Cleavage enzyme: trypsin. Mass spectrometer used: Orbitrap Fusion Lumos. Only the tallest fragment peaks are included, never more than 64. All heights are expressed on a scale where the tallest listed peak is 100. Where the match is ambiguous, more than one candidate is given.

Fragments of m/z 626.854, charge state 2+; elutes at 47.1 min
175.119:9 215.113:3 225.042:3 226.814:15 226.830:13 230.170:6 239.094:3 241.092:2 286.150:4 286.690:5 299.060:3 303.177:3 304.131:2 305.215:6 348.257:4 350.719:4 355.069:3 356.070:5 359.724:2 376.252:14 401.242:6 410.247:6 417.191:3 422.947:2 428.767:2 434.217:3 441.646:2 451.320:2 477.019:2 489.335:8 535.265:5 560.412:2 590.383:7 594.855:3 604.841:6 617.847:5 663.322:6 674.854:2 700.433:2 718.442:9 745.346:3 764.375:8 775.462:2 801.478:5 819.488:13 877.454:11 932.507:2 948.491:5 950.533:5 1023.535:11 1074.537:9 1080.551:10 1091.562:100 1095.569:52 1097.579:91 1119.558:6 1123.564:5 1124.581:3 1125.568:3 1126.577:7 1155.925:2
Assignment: (+304.21)-ALTQTMAGR
P(correct): 99%
Mods: a TMTpro tag on the N-terminus
Elemental formula: C46[13C]7H94N14[15N]2O16S
Calculated monoisotopic mass: 1251.6930 Da
Matched intensity: 25%
Cleavages seen: 7 of 8
Order not shown by the fragments: A7-G8
Annotation:
175.119 9 y1
215.113 3 y2-NH3
225.042 3 none
226.814 15 none
226.830 13 none
230.170 6 none
239.094 3 none
241.092 2 none
286.150 4 y3-NH3
286.690 5 none
299.060 3 none
303.177 3 y3
304.131 2 TMA internal
305.215 6 intact tag
348.257 4 a1
350.719 4 none
355.069 3 none
356.070 5 none
359.724 2 none
376.252 14 b1
401.242 6 none
410.247 6 none
417.191 3 y4-NH3
422.947 2 none
428.767 2 none
434.217 3 y4
441.646 2 none
451.320 2 none
477.019 2 none
489.335 8 b2
535.265 5 y5
560.412 2 none
590.383 7 b3
594.855 3 none
604.841 6 none
617.847 5 prec-H2O^2
663.322 6 y6
674.854 2 none
700.433 2 b4-H2O
718.442 9 b4
745.346 3 none
764.375 8 y7
775.462 2 none
801.478 5 b5-H2O
819.488 13 b5
877.454 11 y8
932.507 2 none
948.491 5 none
950.533 5 b6
1023.535 11 none
1074.537 9 none
1080.551 10 none
1091.562 100 none
1095.569 52 none
1097.579 91 none
1119.558 6 none
1123.564 5 none
1124.581 3 none
1125.568 3 none
1126.577 7 none
1155.925 2 none